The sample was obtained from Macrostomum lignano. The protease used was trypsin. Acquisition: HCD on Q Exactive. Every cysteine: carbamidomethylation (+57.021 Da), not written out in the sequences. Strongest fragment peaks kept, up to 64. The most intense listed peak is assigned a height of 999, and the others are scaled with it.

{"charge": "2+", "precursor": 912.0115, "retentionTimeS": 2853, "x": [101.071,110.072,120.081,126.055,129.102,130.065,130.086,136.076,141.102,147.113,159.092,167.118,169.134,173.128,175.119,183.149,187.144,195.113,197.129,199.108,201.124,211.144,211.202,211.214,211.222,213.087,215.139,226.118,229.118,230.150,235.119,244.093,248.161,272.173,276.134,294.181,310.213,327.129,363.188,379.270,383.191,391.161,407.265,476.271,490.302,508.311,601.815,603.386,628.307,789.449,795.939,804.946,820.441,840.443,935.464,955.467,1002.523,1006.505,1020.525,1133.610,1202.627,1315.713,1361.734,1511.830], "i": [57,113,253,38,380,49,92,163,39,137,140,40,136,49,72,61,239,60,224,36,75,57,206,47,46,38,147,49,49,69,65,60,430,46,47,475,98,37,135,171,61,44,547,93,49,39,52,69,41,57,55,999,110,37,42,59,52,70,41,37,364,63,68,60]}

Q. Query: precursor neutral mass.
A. M = (m/z − 1.00728) × 2 = 1822.008 Da.

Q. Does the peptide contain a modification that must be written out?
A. No, there is none to report.

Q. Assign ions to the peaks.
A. 147.113 y(1) +K, 248.161 y(2) +T, 363.188 y(3) +D, 476.271 y(4) +I, 820.441 y(8), 935.464 y(9) +D, 1006.505 y(10) +A, 1202.627 y(12) +PV, 601.815 y(12)^2+, 1315.713 y(13) +L, 1511.830 y(15) +PV, 804.946 y(16)^2+ +P, 215.139 b(2) +TL, 508.311 b(5) +PPV, 129.102 y(1)-H2O, 130.086 y(1)-NH3, 230.150 y(2)-H2O, 795.939 y(16)-H2O^2+, 197.129 b(2)-H2O, 294.181 b(3)-H2O, 490.302 b(5)-H2O, 603.386 b(6)-H2O, 187.144 a(2), 167.118 internal PP-CO, 173.128 internal SI-CO, 183.149 internal LP-CO, 195.113 internal PP, 201.124 internal SI, 211.144 internal LP, 229.118 internal ID, 244.093 internal ADG, 310.213 internal PVL, 383.191 internal PVAD, 407.265 internal LPPV

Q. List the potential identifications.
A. {"TLPPVLPVADGSSIIDTK": "99%"}